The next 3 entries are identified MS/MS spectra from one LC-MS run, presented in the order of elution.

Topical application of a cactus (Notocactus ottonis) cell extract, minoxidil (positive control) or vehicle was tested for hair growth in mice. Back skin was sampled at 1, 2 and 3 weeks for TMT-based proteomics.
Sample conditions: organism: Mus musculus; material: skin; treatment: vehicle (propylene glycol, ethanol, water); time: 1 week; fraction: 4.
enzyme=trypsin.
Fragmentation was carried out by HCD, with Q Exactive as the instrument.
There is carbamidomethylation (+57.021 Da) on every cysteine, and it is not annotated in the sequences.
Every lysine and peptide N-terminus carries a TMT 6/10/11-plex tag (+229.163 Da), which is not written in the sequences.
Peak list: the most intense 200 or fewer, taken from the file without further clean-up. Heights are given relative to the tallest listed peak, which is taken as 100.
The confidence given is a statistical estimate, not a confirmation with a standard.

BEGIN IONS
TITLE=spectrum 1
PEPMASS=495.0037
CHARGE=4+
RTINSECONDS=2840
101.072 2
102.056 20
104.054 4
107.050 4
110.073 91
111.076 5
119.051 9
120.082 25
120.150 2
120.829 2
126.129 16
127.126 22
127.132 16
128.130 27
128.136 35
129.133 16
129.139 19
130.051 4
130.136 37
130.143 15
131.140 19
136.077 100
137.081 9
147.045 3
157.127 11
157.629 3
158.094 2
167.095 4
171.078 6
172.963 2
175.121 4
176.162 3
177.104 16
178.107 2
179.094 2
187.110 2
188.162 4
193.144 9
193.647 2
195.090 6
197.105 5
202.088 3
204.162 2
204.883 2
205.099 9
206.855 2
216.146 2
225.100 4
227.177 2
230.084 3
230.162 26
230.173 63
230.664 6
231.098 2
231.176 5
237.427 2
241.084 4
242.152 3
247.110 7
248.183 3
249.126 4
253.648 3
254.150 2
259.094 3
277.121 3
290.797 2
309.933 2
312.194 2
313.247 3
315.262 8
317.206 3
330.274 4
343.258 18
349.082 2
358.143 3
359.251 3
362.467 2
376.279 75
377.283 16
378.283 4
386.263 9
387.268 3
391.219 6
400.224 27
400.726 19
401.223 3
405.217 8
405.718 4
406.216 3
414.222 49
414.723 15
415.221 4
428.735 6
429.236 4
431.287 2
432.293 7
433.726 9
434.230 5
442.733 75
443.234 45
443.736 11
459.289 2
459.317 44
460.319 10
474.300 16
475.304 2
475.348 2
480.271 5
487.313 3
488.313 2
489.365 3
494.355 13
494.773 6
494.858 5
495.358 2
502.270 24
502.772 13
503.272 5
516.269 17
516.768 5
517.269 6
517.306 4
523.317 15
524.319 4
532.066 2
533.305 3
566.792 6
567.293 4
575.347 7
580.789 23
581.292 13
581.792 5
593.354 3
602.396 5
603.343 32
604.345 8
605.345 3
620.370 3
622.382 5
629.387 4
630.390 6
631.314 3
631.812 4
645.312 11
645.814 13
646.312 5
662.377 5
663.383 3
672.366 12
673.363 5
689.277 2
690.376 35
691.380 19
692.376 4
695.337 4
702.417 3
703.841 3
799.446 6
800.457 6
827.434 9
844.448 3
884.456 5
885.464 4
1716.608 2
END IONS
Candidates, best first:
- LMESHGFEEYM[+15.9949]K at M+2 [0.99]
Backbone bonds with an ion: 11 of 11
Labelled peaks:
102.056: E immonium
104.054: M immonium
110.073: H immonium
111.076: H immonium M+1
120.082: F immonium
126.129: tag reporter
127.126: tag reporter
127.132: tag reporter
128.130: tag reporter
128.136: tag reporter
129.133: tag reporter
129.139: tag reporter
130.136: tag reporter
130.143: tag reporter
131.140: tag reporter
136.077: Y immonium
137.081: Y immonium M+1
167.095: internal-HG-CO
177.104: internal-GF-CO
178.107: internal-GF-CO M+1
195.090: internal-HG
197.105: internal-SH-CO
205.099: internal-GF
225.100: internal-SH
230.173: tag ion
231.098: internal-EE-CO
231.176: tag ion M+1
241.084: internal-EE-H2O
249.126: internal-FE-CO
253.648: y2-NH3^2
254.150: y2-NH3^2 M+1
259.094: internal-EE
277.121: internal-FE
315.262: a1
343.258: b1
359.251: y1-NH3
376.279: y1
377.283: y1 M+1
378.283: y1 M+2
405.217: b5-H2O^2
405.718: b5-H2O^2 M+1
406.216: b5-H2O^2 M+2
414.222: b5^2
414.723: b5^2 M+1
415.221: b5^2 M+2
433.726: b6-H2O^2
434.230: b6-H2O^2 M+1
442.733: b6^2
443.234: b6^2 M+1
443.736: b6^2 M+2
459.317: y2-CH4SO
460.319: y2-CH4SO M+1
474.300: b2
475.304: b2 M+1
516.269: b7^2
516.768: b7^2 M+1
517.269: b7^2 M+2
523.317: y2
524.319: y2 M+1
575.347: a3
580.789: b8^2
581.292: b8^2 M+1
581.792: b8^2 M+2
603.343: b3
604.345: b3 M+1
605.345: b3 M+2
622.382: y3-CH4SO
645.312: b9^2
645.814: b9^2 M+1
646.312: b9^2 M+2
662.377: a4
663.383: a4 M+1
672.366: b4-H2O
690.376: b4
691.380: b4 M+1
799.446: a5
800.457: a5 M+1
827.434: b5
884.456: b6
885.464: b6 M+1

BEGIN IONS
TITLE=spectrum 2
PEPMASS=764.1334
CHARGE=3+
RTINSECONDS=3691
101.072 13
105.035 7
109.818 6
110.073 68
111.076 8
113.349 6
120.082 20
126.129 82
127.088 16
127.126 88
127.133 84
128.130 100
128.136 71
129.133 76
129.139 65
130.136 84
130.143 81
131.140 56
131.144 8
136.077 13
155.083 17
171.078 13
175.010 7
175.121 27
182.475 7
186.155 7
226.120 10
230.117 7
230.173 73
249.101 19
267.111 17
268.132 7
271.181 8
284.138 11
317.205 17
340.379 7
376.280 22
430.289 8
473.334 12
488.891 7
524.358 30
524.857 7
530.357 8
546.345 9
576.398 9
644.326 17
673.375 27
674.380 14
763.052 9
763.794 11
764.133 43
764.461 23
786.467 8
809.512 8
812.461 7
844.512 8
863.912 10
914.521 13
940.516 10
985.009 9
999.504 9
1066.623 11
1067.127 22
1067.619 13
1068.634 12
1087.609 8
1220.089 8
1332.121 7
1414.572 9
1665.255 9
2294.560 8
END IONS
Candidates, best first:
- SLQDLQLTN[+0.9840]NKISK [0.85]
- another sequence or form [0.15]
Backbone bonds with an ion: 8 of 13
Labelled peaks:
101.072: Q immonium
126.129: tag reporter
127.126: tag reporter
127.133: tag reporter
128.130: tag reporter
128.136: tag reporter
129.133: tag reporter
129.139: tag reporter
130.136: tag reporter
130.143: tag reporter
131.140: tag reporter
131.144: tag reporter
230.173: tag ion
317.205: b1
376.280: y1
430.289: b2
524.358: y5^2
524.857: y5^2 M+1
530.357: a3
576.398: y3
673.375: b4
674.380: b4 M+1
764.133: p^3
764.461: p^3 M+1
786.467: b5
809.512: y10^2
914.521: b6

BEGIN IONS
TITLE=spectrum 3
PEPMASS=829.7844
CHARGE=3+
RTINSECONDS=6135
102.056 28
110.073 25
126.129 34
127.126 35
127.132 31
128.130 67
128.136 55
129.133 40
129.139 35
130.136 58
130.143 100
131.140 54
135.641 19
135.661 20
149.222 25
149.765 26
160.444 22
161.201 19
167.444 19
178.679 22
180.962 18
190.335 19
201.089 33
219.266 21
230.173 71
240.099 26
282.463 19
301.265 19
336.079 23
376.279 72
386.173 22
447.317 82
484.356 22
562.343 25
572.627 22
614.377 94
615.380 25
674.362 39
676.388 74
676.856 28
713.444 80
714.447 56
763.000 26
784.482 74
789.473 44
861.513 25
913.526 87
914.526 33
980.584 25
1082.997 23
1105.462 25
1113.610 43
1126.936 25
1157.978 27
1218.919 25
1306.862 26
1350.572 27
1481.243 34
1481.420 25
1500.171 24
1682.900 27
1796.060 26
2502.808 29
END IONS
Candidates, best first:
- LEAAVAEAEQQGEAALNDAK at M+1 [0.98]
Backbone bonds with an ion: 10 of 19
Labelled peaks:
102.056: E immonium
126.129: tag reporter
127.126: tag reporter
127.132: tag reporter
128.130: tag reporter
128.136: tag reporter
129.133: tag reporter
129.139: tag reporter
130.136: tag reporter
130.143: tag reporter
131.140: tag reporter
230.173: tag ion
376.279: y1
386.173: internal-EQQ
447.317: y2
562.343: y3
614.377: b4
615.380: b4 M+1
676.388: y4
713.444: b5
714.447: b5 M+1
784.482: b6
789.473: y5
913.526: b7
914.526: b7 M+1
1113.610: b9